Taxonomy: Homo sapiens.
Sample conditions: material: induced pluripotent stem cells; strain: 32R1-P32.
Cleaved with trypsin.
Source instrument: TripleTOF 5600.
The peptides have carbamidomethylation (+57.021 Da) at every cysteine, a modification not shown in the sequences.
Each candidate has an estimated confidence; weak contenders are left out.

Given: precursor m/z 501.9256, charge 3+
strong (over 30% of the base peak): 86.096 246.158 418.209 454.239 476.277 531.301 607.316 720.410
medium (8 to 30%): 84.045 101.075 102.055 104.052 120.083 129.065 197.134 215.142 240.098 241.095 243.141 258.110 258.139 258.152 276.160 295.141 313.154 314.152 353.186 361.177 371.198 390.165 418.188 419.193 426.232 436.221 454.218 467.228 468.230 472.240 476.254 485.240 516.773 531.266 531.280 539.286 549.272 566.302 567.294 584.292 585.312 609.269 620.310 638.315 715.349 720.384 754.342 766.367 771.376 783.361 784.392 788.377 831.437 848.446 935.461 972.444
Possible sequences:
#1 EQLTPSQIMSLEK (99%)
Modified residues: none
Share of listed intensity explained: 43%
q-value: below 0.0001
Taxon: Homo sapiens
Measured neutral mass: 1502.755 Da
Interpreted peaks: E-H2O immonium at 84.045, L/I immonium at 86.096, a1 at 102.055, M immonium at 104.052, b2-H2O at 240.098, b2 at 258.110, y2 at 276.160, internal-PSQ-H2O at 295.141, internal-PSQ at 313.154, b3-H2O at 353.186, b3 at 371.198, b4-H2O at 454.239, b4 at 472.240, y4 at 476.277, y9^2 at 516.773, y10^2 at 567.294, y5 at 607.316, b6-H2O at 638.315, y6 at 720.384, b7-H2O at 766.367, b7 at 784.392, y7-NH3 at 831.437, y7 at 848.446